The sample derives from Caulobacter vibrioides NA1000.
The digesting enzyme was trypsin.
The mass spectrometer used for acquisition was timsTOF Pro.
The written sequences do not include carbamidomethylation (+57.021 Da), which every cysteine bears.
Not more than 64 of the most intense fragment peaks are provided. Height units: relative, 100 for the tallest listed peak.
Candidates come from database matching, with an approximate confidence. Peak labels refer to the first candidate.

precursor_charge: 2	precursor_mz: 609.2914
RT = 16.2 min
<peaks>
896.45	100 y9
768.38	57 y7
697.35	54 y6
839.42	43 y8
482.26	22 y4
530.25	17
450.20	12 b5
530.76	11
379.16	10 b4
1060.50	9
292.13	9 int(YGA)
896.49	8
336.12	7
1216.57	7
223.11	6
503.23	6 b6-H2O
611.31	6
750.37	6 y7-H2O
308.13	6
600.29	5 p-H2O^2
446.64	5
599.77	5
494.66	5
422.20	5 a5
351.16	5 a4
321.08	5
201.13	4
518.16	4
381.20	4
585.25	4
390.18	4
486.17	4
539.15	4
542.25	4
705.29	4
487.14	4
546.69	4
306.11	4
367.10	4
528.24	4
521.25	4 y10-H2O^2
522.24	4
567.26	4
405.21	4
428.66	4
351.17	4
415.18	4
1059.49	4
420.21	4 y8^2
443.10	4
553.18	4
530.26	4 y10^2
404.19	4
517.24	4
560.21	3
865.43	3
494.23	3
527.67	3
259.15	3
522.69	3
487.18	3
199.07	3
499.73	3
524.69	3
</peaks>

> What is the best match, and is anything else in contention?
ASYGAASQTSFK - secure

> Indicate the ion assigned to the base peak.
m/z 896.45 is labelled y9, which refers to the last 9 residues (GAASQTSFK), charge 1+.

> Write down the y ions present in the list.
y4, y6, y7, y8, y9 and y10.

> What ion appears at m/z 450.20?
m/z 450.20 represents b5, namely the first 5 residues (ASYGA), charge 1+.